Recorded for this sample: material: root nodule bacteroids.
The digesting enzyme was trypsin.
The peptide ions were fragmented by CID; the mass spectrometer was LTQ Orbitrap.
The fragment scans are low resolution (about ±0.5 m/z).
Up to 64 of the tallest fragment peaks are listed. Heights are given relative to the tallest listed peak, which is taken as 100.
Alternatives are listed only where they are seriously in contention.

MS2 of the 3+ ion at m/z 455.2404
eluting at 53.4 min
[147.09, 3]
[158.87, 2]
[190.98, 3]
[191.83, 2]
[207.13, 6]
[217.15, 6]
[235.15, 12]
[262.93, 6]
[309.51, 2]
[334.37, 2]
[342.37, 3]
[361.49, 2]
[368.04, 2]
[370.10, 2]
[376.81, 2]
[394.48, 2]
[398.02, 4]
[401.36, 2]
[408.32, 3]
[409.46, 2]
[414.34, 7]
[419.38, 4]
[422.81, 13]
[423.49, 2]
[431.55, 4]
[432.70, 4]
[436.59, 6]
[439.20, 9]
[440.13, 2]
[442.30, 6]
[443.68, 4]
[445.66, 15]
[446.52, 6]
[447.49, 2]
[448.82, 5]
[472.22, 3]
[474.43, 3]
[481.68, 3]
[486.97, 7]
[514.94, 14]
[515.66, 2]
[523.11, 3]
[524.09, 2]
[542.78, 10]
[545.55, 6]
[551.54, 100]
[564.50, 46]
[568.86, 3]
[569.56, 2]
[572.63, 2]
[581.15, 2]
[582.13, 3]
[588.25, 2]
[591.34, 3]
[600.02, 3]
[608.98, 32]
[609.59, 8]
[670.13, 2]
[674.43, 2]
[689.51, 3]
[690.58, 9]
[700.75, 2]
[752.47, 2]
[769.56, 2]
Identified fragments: y_1+ +K = 147.09, y_8++ = 422.81, y_10++ +WA = 551.54, y_11++ +D = 608.98, b_2+ +FD = 262.93, b_8++ = 445.66, b_11++ +EVV = 609.59, a_2+ = 235.15, y_10-NH3++ or y_10-H2O++ = 542.78, immonium W = 158.87
Top candidate: FDWAGNKAEVVK
ID confidence: firm, 98%
Modified residues: none
Molecular formula: C63H94N16O18
Calculated monoisotopic mass: 1362.6932 Da
Mass error: +4.5 ppm
Explained intensity: 46%
Backbone bonds with an ion: 5 of 11
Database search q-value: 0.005
Residues whose order the peaks leave open: W3-A4, G5-A8, E9-V11